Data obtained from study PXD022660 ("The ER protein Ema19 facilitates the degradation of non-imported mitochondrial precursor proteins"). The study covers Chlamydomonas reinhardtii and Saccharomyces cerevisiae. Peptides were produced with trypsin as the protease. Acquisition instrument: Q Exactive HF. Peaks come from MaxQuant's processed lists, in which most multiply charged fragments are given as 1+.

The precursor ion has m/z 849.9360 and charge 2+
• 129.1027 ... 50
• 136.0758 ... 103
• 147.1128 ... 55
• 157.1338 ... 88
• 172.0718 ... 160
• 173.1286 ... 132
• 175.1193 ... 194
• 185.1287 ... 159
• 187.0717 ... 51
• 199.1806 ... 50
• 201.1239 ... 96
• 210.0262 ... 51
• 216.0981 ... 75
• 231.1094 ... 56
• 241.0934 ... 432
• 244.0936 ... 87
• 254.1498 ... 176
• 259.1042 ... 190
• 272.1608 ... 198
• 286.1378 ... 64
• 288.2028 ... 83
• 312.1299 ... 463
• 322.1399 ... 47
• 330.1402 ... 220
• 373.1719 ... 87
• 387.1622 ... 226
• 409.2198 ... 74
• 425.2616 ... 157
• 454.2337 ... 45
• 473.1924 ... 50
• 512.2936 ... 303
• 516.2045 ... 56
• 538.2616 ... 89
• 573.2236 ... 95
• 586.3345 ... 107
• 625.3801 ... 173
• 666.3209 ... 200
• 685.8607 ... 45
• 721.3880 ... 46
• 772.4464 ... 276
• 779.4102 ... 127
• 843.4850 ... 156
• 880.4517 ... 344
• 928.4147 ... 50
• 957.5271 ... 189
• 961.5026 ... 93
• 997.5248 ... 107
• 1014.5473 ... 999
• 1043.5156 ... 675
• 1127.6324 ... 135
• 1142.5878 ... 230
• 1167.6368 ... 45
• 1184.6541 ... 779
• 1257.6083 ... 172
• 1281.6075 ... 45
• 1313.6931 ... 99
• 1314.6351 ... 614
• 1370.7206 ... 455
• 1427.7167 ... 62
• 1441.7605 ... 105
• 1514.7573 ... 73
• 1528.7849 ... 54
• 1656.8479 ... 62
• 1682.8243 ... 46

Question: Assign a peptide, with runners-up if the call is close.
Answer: LASLGDVYTIQESFR
Reliability: 99%

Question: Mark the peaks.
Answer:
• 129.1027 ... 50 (unknown)
• 136.0758 ... 103 (imm(Y))
• 147.1128 ... 55 (unknown)
• 157.1338 ... 88 (a2)
• 172.0718 ... 160 (unknown)
• 173.1286 ... 132 (unknown)
• 175.1193 ... 194 (y1)
• 185.1287 ... 159 (b2)
• 187.0717 ... 51 (unknown)
• 199.1806 ... 50 (unknown)
• 201.1239 ... 96 (unknown)
• 210.0262 ... 51 (unknown)
• 216.0981 ... 75 (unknown)
• 231.1094 ... 56 (unknown)
• 241.0934 ... 432 (unknown)
• 244.0936 ... 87 (unknown)
• 254.1498 ... 176 (b3-H2O)
• 259.1042 ... 190 (unknown)
• 272.1608 ... 198 (b3)
• 286.1378 ... 64 (int(LGD))
• 288.2028 ... 83 (unknown)
• 312.1299 ... 463 (unknown)
• 322.1399 ... 47 (unknown)
• 330.1402 ... 220 (unknown)
• 373.1719 ... 87 (int(SLGD))
• 387.1622 ... 226 (unknown)
• 409.2198 ... 74 (y3)
• 425.2616 ... 157 (unknown)
• 454.2337 ... 45 (unknown)
• 473.1924 ... 50 (unknown)
• 512.2936 ... 303 (unknown)
• 516.2045 ... 56 (unknown)
• 538.2616 ... 89 (y4)
• 573.2236 ... 95 (unknown)
• 586.3345 ... 107 (unknown)
• 625.3801 ... 173 (unknown)
• 666.3209 ... 200 (y5)
• 685.8607 ... 45 (unknown)
• 721.3880 ... 46 (unknown)
• 772.4464 ... 276 (unknown)
• 779.4102 ... 127 (y6)
• 843.4850 ... 156 (unknown)
• 880.4517 ... 344 (y7)
• 928.4147 ... 50 (unknown)
• 957.5271 ... 189 (unknown)
• 961.5026 ... 93 (unknown)
• 997.5248 ... 107 (unknown)
• 1014.5473 ... 999 (unknown)
• 1043.5156 ... 675 (y8)
• 1127.6324 ... 135 (unknown)
• 1142.5878 ... 230 (y9)
• 1167.6368 ... 45 (unknown)
• 1184.6541 ... 779 (unknown)
• 1257.6083 ... 172 (y10)
• 1281.6075 ... 45 (unknown)
• 1313.6931 ... 99 (unknown)
• 1314.6351 ... 614 (y11)
• 1370.7206 ... 455 (unknown)
• 1427.7167 ... 62 (y12)
• 1441.7605 ... 105 (unknown)
• 1514.7573 ... 73 (y13)
• 1528.7849 ... 54 (unknown)
• 1656.8479 ... 62 (unknown)
• 1682.8243 ... 46 (unknown)

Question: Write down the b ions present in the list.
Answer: b2 and b3.

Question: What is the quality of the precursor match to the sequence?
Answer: By calculation the m/z is 849.9385, which means an error of -2.9 ppm.

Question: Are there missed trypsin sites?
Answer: None.

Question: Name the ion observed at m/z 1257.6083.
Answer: m/z 1257.6083 is y10: the last 10 residues (DVYTIQESFR), charge 1+.